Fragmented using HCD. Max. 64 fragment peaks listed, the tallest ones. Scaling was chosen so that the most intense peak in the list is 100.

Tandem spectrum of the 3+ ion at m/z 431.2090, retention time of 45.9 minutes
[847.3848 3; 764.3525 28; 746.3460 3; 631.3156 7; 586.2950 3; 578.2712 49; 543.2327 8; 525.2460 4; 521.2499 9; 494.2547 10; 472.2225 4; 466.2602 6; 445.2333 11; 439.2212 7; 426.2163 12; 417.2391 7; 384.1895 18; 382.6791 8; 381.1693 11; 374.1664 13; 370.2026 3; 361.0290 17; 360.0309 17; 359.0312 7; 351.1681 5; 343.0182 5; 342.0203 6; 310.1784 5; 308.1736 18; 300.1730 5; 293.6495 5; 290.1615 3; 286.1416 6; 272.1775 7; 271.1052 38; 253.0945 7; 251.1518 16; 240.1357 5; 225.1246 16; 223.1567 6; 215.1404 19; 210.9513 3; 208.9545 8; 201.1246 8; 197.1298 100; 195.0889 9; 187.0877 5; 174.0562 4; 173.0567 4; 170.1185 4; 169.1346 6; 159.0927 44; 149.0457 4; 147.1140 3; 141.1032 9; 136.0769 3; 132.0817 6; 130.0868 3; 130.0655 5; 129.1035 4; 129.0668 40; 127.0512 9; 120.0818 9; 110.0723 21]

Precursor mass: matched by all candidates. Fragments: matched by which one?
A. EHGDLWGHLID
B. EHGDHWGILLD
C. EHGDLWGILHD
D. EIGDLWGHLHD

Best fit: D

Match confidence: 0.99
Ion assignments: 110.0723 = H immonium | 127.0512 = y2-H2O²⁺ | 159.0927 = W immonium | 215.1404 = a2 | 225.1246 = b2-H2O | 253.0945 = y2-H2O | 271.1052 = y2 | 286.1416 = int. IGD | 308.1736 = int. GHL | 381.1693 = int. WGH | 382.6791 = y6²⁺ | 384.1895 = y3 | 439.2212 = y7²⁺ | 445.2333 = int. GHLH | 472.2225 = int. GDLW | 494.2547 = int. LWGH | 521.2499 = y4 | 525.2460 = y9²⁺ | 578.2712 = y5 | 746.3460 = y6-H2O | 764.3525 = y6